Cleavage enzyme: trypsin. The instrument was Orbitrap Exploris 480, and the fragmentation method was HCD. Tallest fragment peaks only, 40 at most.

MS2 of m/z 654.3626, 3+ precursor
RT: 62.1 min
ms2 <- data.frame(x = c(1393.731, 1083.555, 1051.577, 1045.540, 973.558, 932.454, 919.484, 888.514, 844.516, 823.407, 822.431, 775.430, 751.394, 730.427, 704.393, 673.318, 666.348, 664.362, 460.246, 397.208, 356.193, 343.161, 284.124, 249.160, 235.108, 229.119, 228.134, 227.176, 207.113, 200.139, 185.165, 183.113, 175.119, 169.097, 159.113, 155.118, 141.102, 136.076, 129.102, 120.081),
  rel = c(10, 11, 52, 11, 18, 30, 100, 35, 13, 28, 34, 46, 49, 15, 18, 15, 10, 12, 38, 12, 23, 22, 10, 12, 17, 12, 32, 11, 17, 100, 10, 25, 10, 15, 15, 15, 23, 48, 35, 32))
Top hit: NLQVIDNIYIANSDLKK - 90%
Modifications: none
Formula: C87H145N23O28
Error: +1.5 ppm
Share of listed intensity explained: 41%
Bond coverage: 7 of 16
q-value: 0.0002
Neutral mass: 1960.066 Da
Order taken from the database: N1-L2, V4-I5, D6-I8, N12-K17
Fragment annotation: 200.139 [a2], 1051.577 [y9], 136.076 [imm(Y)], 775.430 [y7], 888.514 [y8], 129.102 [y1-H2O], 228.134 [b2], 356.193 [b3], 343.161 [internal IDN], 704.393 [y6], 666.348 [b6-NH3], 1393.731 [y12]
Apparently also in the isolation window: MKPDAIFEIPASSSTITR, charge 3, m/z 655.35; its peaks: 175.119 [y1], 664.362 [y6], 751.394 [y7], 822.431 [y8], 919.484 [y9], 932.454 [b8], 1045.540 [b9]